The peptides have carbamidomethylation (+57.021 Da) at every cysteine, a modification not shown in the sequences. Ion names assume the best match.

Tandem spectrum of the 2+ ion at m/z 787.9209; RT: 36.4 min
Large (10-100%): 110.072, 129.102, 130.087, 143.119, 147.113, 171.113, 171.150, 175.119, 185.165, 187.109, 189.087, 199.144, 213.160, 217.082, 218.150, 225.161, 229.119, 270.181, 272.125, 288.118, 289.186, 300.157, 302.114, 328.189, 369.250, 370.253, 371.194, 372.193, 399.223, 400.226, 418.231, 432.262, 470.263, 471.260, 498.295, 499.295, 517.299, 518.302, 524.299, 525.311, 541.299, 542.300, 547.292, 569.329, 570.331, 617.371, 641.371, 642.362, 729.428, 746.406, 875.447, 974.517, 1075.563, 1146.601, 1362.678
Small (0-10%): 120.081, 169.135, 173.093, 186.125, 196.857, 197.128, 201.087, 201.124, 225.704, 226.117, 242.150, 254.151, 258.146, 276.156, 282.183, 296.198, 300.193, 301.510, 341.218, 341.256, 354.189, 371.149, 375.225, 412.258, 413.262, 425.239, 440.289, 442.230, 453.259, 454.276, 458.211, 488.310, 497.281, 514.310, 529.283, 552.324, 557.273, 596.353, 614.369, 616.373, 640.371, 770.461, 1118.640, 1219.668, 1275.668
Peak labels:
y1-H2O	129.102
y1-NH3	130.087
y1	147.113
a2	185.165
b2	213.160
y2-H2O	258.146
y2	276.156
b3-H2O	282.183
b3	300.193
y3	375.225
y4	488.310
y10-H2O++	529.283
y7	746.406
y8	875.447
y9	974.517
y10	1075.563
y11	1146.601
y13	1362.678
Call: LVSEATVEGNSLVEK
Certainty: 99%
PTMs: none; Elemental formula: C67H115N17O26; Calculated monoisotopic mass: 1573.8199 Da; Matched intensity: 20%; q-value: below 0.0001; Protein match: Large Ala/Glu-rich protein (OGH68_25180, A0ABY6IBR4); Taxon: Streptomyces peucetius; Stretches of unproven order: L1-V2, G9-S11

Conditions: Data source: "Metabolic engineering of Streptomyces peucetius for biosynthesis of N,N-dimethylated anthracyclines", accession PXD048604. The analysed material came from Streptomyces peucetius subsp. caesius. Enzyme used for proteolysis: trypsin. Fragmentation was carried out by HCD, with Q Exactive HF as the instrument.